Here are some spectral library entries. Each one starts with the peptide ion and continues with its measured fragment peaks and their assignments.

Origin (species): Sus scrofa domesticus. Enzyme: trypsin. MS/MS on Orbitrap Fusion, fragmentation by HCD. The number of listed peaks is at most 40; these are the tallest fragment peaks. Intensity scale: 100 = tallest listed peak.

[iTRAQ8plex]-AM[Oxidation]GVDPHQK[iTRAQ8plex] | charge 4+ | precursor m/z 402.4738
- 110.071; 35 = imm H
- 129.102; 12
- 139.087; 6
- 141.093; 9
- 143.101; 7
- 147.110; 8
- 149.116; 5
- 152.606; 5
- 153.107; 100
- 157.097; 6
- 159.104; 5
- 166.061; 13
- 175.119; 5
- 182.614; 10
- 190.152; 5
- 201.180; 11
- 203.184; 15
- 205.190; 9
- 207.124; 12
- 219.190; 7
- 221.194; 9
- 223.201; 5
- 235.119; 33
- 244.658; 10
- 266.124; 5
- 294.192; 18
- 304.223; 8
- 305.207; 11
- 341.201; 10
- 348.249; 5 = a1+
- 355.161; 5
- 358.719; 19 = y3++
- 363.712; 5
- 376.244; 50 = b1+
- 407.246; 7 = y4++
- 434.250; 7
- 451.314; 22 = y1+
- 561.361; 7 = y2-H2O+
- 562.347; 16 = y2-NH3+
- 579.372; 12 = y2+
How sure: 0.99

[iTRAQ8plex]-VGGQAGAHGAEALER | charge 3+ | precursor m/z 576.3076
- 110.072; 49 = imm H
- 141.094; 9
- 143.101; 9
- 147.110; 8
- 159.104; 8
- 175.119; 36 = y1+
- 195.088; 10 = HG internal
- 201.182; 12
- 203.184; 14
- 219.192; 8
- 221.195; 8
- 243.109; 7 = GGQ internal
- 305.208; 13
- 329.146; 7 = GAEA internal
- 359.212; 9
- 404.277; 44 = b1+
- 420.236; 26
- 441.726; 28 = y8++
- 451.314; 8
- 461.298; 14 = b2+
- 488.284; 21 = y4+
- 491.769; 8 = b8++
- 518.320; 16 = b3+
- 520.280; 8 = b9++
- 535.346; 8
- 617.325; 11 = y5+
- 620.322; 9 = b11++
- 646.379; 30 = b4+
- 688.363; 19 = y6+
- 689.357; 7
- 717.416; 10 = b5+
- 732.488; 11
- 745.385; 100 = y7+
- 774.438; 35 = b6+
- 817.479; 13 = a7+
- 845.475; 26 = b7+
- 847.509; 7
- 882.444; 27 = y8+
- 1010.501; 15 = y10+
- 1081.538; 9 = y11+
How sure: 0.99

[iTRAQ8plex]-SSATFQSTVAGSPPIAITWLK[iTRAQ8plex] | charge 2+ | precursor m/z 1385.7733
- 141.094; 22
- 147.111; 16
- 149.117; 15
- 173.467; 29
- 175.120; 12
- 201.181; 24
- 203.185; 24
- 205.191; 13
- 221.196; 16
- 223.203; 14
- 253.081; 25
- 255.087; 31
- 305.210; 18
- 374.233; 12
- 379.236; 16 = PPIA internal
- 392.242; 10 = b1+
- 418.294; 22
- 451.315; 44 = y1+
- 452.326; 11
- 492.319; 13 = PPIAI internal
- 550.316; 20 = b3+
- 564.402; 21 = y2+
- 646.374; 13
- 651.357; 23 = b4+
- 798.429; 11 = b5+
- 851.537; 18 = y4+
- 855.464; 11
- 863.450; 11
- 926.491; 20 = b6+
- 1038.119; 10
- 1070.574; 10
- 1184.669; 11
- 1195.623; 11 = b9-H2O+
- 1213.638; 13 = b9+
- 1284.694; 13 = b10+
- 1342.841; 15 = y9+
- 1371.786; 100
- 1373.824; 31
- 1374.804; 10
- 1428.738; 16 = b12+
How sure: 0.99